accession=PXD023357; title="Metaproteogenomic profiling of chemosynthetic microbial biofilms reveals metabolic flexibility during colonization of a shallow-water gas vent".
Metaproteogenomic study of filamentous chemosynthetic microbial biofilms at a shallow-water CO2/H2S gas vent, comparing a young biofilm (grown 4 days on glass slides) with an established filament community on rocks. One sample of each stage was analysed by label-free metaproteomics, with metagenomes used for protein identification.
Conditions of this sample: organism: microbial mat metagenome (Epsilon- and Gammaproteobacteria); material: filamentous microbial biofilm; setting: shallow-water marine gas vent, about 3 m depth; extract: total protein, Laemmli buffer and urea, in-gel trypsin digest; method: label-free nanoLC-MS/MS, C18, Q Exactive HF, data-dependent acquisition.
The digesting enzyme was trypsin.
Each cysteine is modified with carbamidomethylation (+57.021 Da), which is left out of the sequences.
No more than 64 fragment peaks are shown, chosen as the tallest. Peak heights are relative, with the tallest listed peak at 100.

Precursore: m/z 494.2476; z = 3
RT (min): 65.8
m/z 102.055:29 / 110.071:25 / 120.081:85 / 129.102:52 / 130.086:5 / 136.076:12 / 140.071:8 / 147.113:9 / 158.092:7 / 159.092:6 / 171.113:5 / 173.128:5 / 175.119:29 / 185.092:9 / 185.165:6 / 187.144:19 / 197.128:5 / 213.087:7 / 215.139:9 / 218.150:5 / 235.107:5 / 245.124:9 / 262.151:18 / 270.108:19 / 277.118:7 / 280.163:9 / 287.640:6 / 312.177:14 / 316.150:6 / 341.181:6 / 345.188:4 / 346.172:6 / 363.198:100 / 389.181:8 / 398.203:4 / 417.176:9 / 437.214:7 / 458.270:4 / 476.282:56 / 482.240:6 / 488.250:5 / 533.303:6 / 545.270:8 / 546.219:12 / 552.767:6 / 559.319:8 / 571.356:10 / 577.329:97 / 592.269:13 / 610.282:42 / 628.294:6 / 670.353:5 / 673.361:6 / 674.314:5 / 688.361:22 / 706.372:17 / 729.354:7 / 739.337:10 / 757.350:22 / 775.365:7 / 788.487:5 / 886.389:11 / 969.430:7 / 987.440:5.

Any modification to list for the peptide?
No modifications to list.

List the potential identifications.
- ETKPGDFETLTSR (prob. 0.99)

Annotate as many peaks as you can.
a1	102.055
Imm-F	120.081
y1-NH3	158.092
y1	175.119
internal-TL-CO	187.144
internal-TL-H2O	197.128
b2-H2O	213.087
internal-TL	215.139
y2-NH3	245.124
y2	262.151
internal-PGD	270.108
internal-FE	277.118
y5-H2O(2+)	280.163
b3-H2O	341.181
y3-H2O	345.188
y3-NH3	346.172
y3	363.198
internal-KPGD	398.203
internal-PGDF	417.176
y4-H2O	458.270
y4	476.282
internal-PGDFE	546.219
y10-H2O(2+)	552.767
y5-H2O	559.319
y5	577.329
b6-H2O	610.282
b6	628.294
y6-H2O	688.361
y6	706.372
b7-H2O	757.350
b7	775.365
b8-H2O	886.389
b9-H2O	987.440